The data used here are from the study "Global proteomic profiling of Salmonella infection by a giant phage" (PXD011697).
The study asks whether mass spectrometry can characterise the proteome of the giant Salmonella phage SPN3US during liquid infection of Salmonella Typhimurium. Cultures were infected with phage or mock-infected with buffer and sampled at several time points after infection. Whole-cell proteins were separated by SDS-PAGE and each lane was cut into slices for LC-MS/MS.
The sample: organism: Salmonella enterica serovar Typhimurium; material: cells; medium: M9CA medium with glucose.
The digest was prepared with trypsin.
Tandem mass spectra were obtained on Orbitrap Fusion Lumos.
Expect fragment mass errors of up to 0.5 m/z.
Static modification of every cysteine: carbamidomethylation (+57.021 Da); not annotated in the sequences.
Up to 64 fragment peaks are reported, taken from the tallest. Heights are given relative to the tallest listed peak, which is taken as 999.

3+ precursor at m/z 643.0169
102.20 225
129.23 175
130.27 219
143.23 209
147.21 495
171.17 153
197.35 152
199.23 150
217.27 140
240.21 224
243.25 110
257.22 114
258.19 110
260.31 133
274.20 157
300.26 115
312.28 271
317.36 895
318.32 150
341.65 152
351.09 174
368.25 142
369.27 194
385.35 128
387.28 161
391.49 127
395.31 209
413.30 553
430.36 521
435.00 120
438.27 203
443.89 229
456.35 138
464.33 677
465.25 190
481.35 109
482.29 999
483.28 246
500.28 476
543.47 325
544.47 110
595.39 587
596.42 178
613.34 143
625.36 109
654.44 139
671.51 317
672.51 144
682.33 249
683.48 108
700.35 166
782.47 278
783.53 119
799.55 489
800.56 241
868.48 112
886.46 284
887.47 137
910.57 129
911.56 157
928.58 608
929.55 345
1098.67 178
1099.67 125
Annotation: {"147.21": "y1", "243.25": "y2-17", "260.31": "y2", "300.26": "y3-17", "312.28": "b3", "317.36": "y3", "395.31": "b4-18", "413.30": "b4", "430.36": "y4", "435.00": "b9-18^2", "443.89": "b9^2", "482.29": "b5-18", "483.28": "b5-18 iso1", "500.28": "b5 or b10^2", "543.47": "y5", "544.47": "y5 iso1", "595.39": "b6-18", "596.42": "b6-18 iso1", "613.34": "b6", "654.44": "y6-17", "671.51": "y6", "672.51": "y6 iso1", "700.35": "b7", "799.55": "y7", "800.56": "y7 iso1", "868.48": "b9-18", "886.46": "b9", "887.47": "b9 iso1", "910.57": "y8-18", "911.56": "y8-17", "928.58": "y8", "929.55": "y8 iso1", "1098.67": "y10", "1099.67": "y10 iso1"}
Best hit: (+26.02)-LGDTSLSEGLEQQLLGLK, 80%; else something unlisted, 20%
Measured neutral mass: 1926.029 Da